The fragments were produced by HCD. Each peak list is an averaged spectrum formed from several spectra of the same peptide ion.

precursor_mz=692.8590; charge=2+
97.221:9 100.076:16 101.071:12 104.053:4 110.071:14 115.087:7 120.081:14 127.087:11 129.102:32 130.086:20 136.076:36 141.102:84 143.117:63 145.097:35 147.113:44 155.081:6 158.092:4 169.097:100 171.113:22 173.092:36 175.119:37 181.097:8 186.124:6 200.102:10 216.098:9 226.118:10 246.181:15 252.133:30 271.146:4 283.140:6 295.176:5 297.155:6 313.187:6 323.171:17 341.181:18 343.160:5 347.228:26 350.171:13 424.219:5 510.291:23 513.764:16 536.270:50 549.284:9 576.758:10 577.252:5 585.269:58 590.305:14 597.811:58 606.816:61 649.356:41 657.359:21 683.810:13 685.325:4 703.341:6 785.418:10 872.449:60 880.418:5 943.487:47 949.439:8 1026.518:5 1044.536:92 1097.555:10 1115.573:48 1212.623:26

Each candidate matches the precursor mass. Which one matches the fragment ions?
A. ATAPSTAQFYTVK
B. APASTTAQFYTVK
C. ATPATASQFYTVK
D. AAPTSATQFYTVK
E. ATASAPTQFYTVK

ATPATASQFYTVK, listed as C.

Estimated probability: 99%
Assignments: imm Q 101.071 | imm F 120.081 | y1-H2O+ 129.102 | y1-NH3+ 130.086 | imm Y 136.076 | internal PA-CO 141.102 | a2+ 145.097 | y1+ 147.113 | b2-H2O+ 155.081 | internal PA 169.097 | b2+ 173.092 | internal SQ 216.098 | y2+ 246.181 | b3-H2O+ 252.133 | a4+ 313.187 | b4-H2O+ 323.171 | b4+ 341.181 | y3+ 347.228 | b5-H2O+ 424.219 | y4+ 510.291 | y9-H2O++ 513.764 | y10-H2O++ 549.284 | y11-H2O++ 597.811 | y11++ 606.816 | y5+ 657.359 | y6+ 785.418 | y7+ 872.449 | y8+ 943.487 | y9-H2O+ 1026.518 | y9+ 1044.536 | y10-H2O+ 1097.555 | y10+ 1115.573 | y11+ 1212.623